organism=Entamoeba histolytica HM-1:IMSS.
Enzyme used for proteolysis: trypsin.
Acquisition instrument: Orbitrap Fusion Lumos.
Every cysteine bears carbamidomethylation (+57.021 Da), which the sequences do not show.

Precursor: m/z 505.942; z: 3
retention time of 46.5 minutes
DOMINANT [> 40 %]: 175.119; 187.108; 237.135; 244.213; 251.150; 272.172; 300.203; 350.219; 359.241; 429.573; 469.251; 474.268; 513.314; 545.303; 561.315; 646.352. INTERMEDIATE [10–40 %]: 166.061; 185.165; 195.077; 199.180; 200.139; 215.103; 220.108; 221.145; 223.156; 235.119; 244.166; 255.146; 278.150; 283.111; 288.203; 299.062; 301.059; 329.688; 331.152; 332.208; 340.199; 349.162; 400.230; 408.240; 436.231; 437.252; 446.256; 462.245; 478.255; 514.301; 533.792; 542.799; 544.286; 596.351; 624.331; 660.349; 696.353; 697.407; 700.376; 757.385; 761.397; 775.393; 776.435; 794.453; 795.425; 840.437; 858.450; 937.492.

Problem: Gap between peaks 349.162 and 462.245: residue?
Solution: Gap of 113.083 observed, consistent with residue mass 113.084 for leucine or isoleucine (L/I).

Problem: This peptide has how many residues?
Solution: It has 13 residues.

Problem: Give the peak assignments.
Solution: y1 +R at 175.119, y2 +P at 272.172, y3 +Q at 400.230, y4 +I at 513.314, y5 +M[Oxidation] at 660.349, y6 +T at 761.397, y7 +P at 858.450, y8^2 +P at 478.255, b3 +NPH at 349.162, b4 +L at 462.245, b5 +V at 561.315, b6^2 +P at 329.688, y2-NH3 at 255.146, y5-CH4SO at 596.351, y7-CH4SO at 794.453, y7-H2O at 840.437, y8-H2O at 937.492, y8-CH4SO^2 at 446.256, y8-H2O^2 at 469.251, b2-NH3 at 195.077, b3-H2O at 331.152, b5-NH3 at 544.286, internal HLV at 350.219

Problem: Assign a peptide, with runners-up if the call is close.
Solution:
1) NPHLVPPTM[Oxidation]IQPR [near certain, 99%]

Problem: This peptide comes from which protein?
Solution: TLDc domain-containing protein (EHI_161900, C4M6N3), residues 169 to 181.

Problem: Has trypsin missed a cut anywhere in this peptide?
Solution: None present.